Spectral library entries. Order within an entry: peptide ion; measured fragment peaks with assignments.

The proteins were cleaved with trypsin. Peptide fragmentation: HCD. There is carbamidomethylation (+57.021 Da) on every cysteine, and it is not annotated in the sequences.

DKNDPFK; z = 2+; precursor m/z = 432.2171
#1 98.984/914
#2 101.071/567
#3 104.053/1372
#4 113.071/718
#5 120.081/1367 [Imm-F]
#6 129.102/7602 [y1-H2O]
#7 130.086/2322 [y1-NH3]
#8 132.077/648
#9 136.076/798
#10 147.113/4724 [y1]
#11 160.079/1013
#12 175.119/814
#13 205.100/640
#14 209.092/1716
#15 217.133/2229 [internal-PF-CO]
#16 226.119/2386 [b2-H2O]
#17 244.129/1293 [b2]
#18 245.128/2087 [internal-PF]
#19 294.181/2442 [y2]
#20 327.130/584 [internal-NDP]
#21 341.146/774 [b3-NH3]
#22 358.172/1535 [b3]
#23 366.190/563 [y6-NH3++]
#24 368.156/657
#25 369.140/584
#26 374.703/1085 [y6++]
#27 386.167/743
#28 391.234/9999 [y3]
#29 438.162/778
#30 455.188/865 [b4-H2O]
#31 456.172/1145 [b4-NH3]
#32 473.199/4401 [b4]
#33 475.262/1905
#34 503.281/641
#35 506.261/845 [y4]
#36 588.346/1106
#37 614.314/612
#38 620.303/4038 [y5]
#39 631.341/616
#40 732.388/1677
Confidence: near certain, 99%

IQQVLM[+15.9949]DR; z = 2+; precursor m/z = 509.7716
#1 127.086/4440
#2 129.102/1847
#3 131.118/2247
#4 147.113/828
#5 175.090/7592
#6 175.119/1032 [y1]
#7 178.318/1738
#8 200.139/619
#9 203.085/6122
#10 215.139/924
#11 217.137/763
#12 225.123/1332 [b2-NH3]
#13 242.150/3681 [b2]
#14 243.134/2071
#15 275.207/3989
#16 316.169/1315 [y5-H2O++]
#17 370.208/784 [b3]
#18 390.234/961
#19 408.745/2066
#20 437.181/1216 [y3]
#21 444.223/3183 [y7-H2O++]
#22 445.212/1139
#23 461.271/2359
#24 474.265/1542
#25 486.267/878 [y4-CH4SO]
#26 542.281/630
#27 550.265/2903 [y4]
#28 574.355/4419
#29 585.335/1568 [y5-CH4SO]
#30 649.333/3361 [y5]
#31 685.387/1296
#32 703.397/6684
#33 713.393/4943 [y6-CH4SO]
#34 760.365/902 [y6-NH3]
#35 777.391/8002 [y6]
#36 798.471/672
#37 816.481/9999
#38 824.426/780
#39 888.423/1154 [y7-NH3]
#40 905.449/753 [y7]
Confidence: near certain, 99%

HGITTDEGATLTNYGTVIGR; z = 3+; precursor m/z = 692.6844
#1 175.119/1833 [y1]
#2 178.319/2507
#3 185.165/2270
#4 215.139/2546 [internal-IT]
#5 232.140/2688 [y2]
#6 243.134/3867
#7 249.159/3635
#8 314.171/4497
#9 345.224/1741 [y3]
#10 483.220/2130 [b10-H2O++]
#11 531.270/9247
#12 602.361/9145 [y6]
#13 625.294/2424 [b6]
#14 637.330/2013
#15 644.354/2556
#16 683.866/5317
#17 700.352/1871
#18 701.354/2627
#19 754.336/2053 [b7]
#20 757.438/3901
#21 765.424/5097 [y7]
#22 809.378/4846
#23 811.357/3540 [b8]
#24 879.467/6005 [y8]
#25 882.394/5449 [b9]
#26 885.431/2829
#27 886.434/5537
#28 957.553/1787
#29 963.490/1910 [y9-NH3]
#30 965.430/6318 [b10-H2O]
#31 972.440/9999
#32 980.514/9452 [y9]
#33 983.441/4052 [b10]
#34 994.541/1612
#35 1071.508/2204
#36 1093.597/1656 [y10]
#37 1109.568/5995
#38 1142.545/4065
#39 1171.565/4453
#40 1185.637/2719
Confidence: near certain, 99%

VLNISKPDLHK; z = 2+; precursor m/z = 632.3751
#1 129.102/3006 [y1-H2O]
#2 147.113/1592 [y1]
#3 148.505/800
#4 148.510/1568
#5 178.318/9581
#6 185.165/6336 [a2]
#7 200.139/1823 [internal-LN-CO]
#8 213.159/3724 [b2]
#9 228.134/1866 [internal-LN]
#10 251.150/1731 [internal-LH]
#11 266.160/857 [y2-H2O]
#12 284.171/2226 [y2]
#13 327.202/7780 [b3]
#14 397.255/2860 [y3]
#15 412.292/1409 [a4]
#16 440.286/1235 [b4]
#17 517.292/917 [y9-H2O++]
#18 517.786/778 [y9-NH3++]
#19 526.297/5720 [y9++]
#20 545.323/1299
#21 568.327/1054
#22 582.840/2453 [y10++]
#23 588.324/799
#24 591.324/1745 [y5-H2O]
#25 609.335/6051 [y5]
#26 623.369/1943 [prec-H2O++]
#27 678.355/1146
#28 696.367/869
#29 737.429/2840 [y6]
#30 768.422/759
#31 824.461/9999 [y7]
#32 867.492/2712 [b8]
#33 905.480/1167
#34 937.545/3598 [y8]
#35 980.574/1231 [b9]
#36 987.444/1724
#37 1033.582/829 [y9-H2O]
#38 1034.565/934 [y9-NH3]
#39 1051.587/7247 [y9]
#40 1117.635/1357 [b10]
Confidence: near certain, 99%

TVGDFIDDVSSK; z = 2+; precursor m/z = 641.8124
#1 120.081/476 [Imm-F]
#2 129.102/1089 [y1-H2O]
#3 130.086/471 [y1-NH3]
#4 136.076/420
#5 147.113/1261 [y1]
#6 173.128/9887 [a2]
#7 178.315/483
#8 178.321/568
#9 185.128/352
#10 201.123/2746 [b2]
#11 228.134/859
#12 246.181/693
#13 258.145/428 [b3]
#14 272.175/431
#15 320.124/375 [internal-GDF]
#16 321.177/987 [y3]
#17 397.730/462
#18 412.255/565
#19 420.245/778 [y4]
#20 462.250/434
#21 492.297/684
#22 511.324/452
#23 513.278/1837
#24 535.272/781 [y5]
#25 650.299/1622 [y6]
#26 723.414/531
#27 762.330/423
#28 763.383/1402 [y7]
#29 769.481/958
#30 794.450/526
#31 910.450/1701 [y8]
#32 923.493/2724
#33 983.587/855
#34 1008.581/393
#35 1025.476/687 [y9]
#36 1036.577/1557
#37 1064.487/442 [y10-H2O]
#38 1082.498/9999 [y10]
#39 1107.651/518
#40 1135.645/1018
Confidence: near certain, 99%